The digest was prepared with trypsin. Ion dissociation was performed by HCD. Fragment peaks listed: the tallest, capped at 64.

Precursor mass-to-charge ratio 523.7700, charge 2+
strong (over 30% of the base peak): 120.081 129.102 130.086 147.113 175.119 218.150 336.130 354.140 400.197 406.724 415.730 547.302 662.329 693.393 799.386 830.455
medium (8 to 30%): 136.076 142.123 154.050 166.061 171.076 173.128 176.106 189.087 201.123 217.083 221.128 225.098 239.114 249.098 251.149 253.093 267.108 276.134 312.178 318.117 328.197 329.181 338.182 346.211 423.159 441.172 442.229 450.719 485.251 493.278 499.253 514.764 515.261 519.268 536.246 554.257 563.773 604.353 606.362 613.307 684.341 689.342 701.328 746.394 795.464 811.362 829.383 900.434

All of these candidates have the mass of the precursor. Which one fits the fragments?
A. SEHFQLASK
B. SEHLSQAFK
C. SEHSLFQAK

Option C, SEHSLFQAK.

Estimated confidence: 90%
Assignments: immonium F = 120.081 | y1-H2O = 129.102 | y1-NH3 = 130.086 | y1 = 147.113 | a2 = 189.087 | y2-NH3 = 201.123 | b2 = 217.083 | y2 = 218.150 | internal-HS = 225.098 | internal-EH-CO = 239.114 | internal-EH-H2O = 249.098 | internal-EH = 267.108 | internal-FQ = 276.134 | y3-H2O = 328.197 | y3-NH3 = 329.181 | b3-H2O = 336.130 | internal-HSL = 338.182 | y3 = 346.211 | b3 = 354.140 | y7-H2O(2+) = 406.724 | y7(2+) = 415.730 | b4-H2O = 423.159 | b4 = 441.172 | b8(2+) = 450.719 | internal-HSLF = 485.251 | y4 = 493.278 | p-H2O(2+) = 514.764 | p-NH3(2+) = 515.261 | b5-H2O = 536.246 | b5 = 554.257 | y5 = 606.362 | y6 = 693.393 | b6 = 701.328 | b7 = 829.383 | y7 = 830.455 | b8 = 900.434